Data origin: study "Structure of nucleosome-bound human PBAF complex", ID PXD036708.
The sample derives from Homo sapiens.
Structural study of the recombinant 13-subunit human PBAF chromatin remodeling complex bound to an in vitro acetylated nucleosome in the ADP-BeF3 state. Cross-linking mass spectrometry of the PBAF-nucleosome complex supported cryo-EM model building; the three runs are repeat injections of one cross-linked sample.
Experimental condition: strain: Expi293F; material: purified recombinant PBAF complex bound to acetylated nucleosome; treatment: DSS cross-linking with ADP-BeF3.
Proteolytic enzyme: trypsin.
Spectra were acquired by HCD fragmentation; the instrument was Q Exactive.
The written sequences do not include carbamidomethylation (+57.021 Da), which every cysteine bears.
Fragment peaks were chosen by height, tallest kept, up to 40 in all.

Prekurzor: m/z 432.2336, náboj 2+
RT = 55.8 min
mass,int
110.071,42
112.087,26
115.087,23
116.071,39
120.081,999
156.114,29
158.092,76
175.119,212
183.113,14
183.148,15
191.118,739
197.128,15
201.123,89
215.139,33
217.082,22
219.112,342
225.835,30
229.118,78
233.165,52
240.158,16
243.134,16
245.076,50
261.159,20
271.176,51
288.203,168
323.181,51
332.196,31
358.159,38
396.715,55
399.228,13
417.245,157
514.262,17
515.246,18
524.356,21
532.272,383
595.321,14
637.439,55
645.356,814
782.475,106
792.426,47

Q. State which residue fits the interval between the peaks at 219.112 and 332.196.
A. With a residue mass of 113.084, leucine or isoleucine (L/I) matches the gap of 113.084.

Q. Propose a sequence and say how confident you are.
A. AFLDELR (confidence 99%)

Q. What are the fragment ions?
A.
Imm-R-NH3 112.09
Imm-F 120.08
y1-NH3 158.09
y1 175.12
a2 191.12
internal LD-CO 201.12
internal EL-CO 215.14
internal DE-CO 217.08
b2 219.11
internal LD 229.12
internal FL-CO 233.17
internal EL 243.13
internal DE 245.08
internal FL 261.16
y2-NH3 271.18
y2 288.20
y5++ 323.18
b3 332.20
internal LDE 358.16
y6++ 396.72
y3 417.25
y4-H2O 514.26
y4-NH3 515.25
y4 532.27
y5 645.36
y6 792.43